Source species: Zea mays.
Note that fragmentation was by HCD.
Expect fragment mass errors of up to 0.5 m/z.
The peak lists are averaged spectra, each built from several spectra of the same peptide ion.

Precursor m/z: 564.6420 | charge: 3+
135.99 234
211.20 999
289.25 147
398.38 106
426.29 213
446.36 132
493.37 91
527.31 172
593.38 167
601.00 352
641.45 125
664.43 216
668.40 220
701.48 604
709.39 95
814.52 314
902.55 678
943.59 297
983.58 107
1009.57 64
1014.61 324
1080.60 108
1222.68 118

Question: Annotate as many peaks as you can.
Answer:
y3 +AAK 289.25
y7 701.48
y8 +L 814.52
y9 +E 943.59
y10 +A 1014.61
y12^2+ +DA 601.00
y16^3+ 527.31
b2 +LP 211.20
b12^2+ 593.38

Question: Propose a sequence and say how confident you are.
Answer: LPLPADAAELHGFAAAK (prob. 0.99)

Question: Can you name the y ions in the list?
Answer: y3, y7, y8, y9, y10, y12 and y16.

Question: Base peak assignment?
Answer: Assignment for m/z 211.20: b2, i.e. the first 2 residues (LP), charge 1+.